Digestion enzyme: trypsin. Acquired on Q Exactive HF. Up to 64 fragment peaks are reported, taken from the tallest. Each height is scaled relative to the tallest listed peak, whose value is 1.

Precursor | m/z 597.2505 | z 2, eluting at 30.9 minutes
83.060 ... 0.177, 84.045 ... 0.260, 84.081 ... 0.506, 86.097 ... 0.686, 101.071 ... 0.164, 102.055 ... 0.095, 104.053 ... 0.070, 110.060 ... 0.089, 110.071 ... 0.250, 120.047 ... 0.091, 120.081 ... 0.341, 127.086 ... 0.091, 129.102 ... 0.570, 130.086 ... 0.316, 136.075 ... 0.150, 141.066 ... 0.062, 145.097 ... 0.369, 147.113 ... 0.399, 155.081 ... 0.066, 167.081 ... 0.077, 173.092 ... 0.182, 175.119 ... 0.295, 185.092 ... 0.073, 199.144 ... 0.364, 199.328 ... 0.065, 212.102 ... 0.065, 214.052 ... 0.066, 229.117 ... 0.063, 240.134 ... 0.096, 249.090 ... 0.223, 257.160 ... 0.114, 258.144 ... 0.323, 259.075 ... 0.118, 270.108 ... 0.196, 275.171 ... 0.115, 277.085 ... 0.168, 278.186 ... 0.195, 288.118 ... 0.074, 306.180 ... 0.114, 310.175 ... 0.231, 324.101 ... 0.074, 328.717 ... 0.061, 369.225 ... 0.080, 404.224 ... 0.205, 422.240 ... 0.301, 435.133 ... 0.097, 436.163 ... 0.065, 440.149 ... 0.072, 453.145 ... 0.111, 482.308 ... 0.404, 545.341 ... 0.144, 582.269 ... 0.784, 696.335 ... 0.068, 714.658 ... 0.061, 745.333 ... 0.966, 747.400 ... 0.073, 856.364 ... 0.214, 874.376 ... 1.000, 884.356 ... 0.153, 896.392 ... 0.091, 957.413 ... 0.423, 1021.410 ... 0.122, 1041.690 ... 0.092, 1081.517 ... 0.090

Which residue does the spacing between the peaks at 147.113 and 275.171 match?
Observed difference: 128.058. Matching residue: glutamine (Q). Residue mass: 128.059.

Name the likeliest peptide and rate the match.
#1 ATM[+15.9949]EYC[+57.0215]FQK (99%)

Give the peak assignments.
* 84.045 = E-H2O immonium
* 84.081 = K-NH3 immonium
* 101.071 = Q immonium
* 102.055 = E immonium
* 104.053 = M immonium
* 120.081 = F immonium
* 129.102 = y1-H2O
* 130.086 = y1-NH3
* 136.075 = Y immonium
* 145.097 = a2
* 147.113 = y1
* 155.081 = b2-H2O
* 173.092 = b2
* 249.090 = internal-TM[+15.9949]
* 257.160 = y2-H2O
* 258.144 = y2-NH3
* 259.075 = internal-M[+15.9949]E-H2O
* 275.171 = y2
* 277.085 = internal-M[+15.9949]E
* 324.101 = internal-YC[+57.0215]
* 422.240 = y3
* 435.133 = internal-EYC[+57.0215]-H2O
* 436.163 = internal-C[+57.0215]FQ
* 440.149 = internal-M[+15.9949]EY
* 453.145 = internal-EYC[+57.0215]
* 582.269 = y4
* 745.333 = y5
* 856.364 = y6-H2O
* 874.376 = y6
* 957.413 = y7-CH4SO
* 1021.410 = y7

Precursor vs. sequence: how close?
Error -2.4 ppm vs. calculated m/z 597.2519.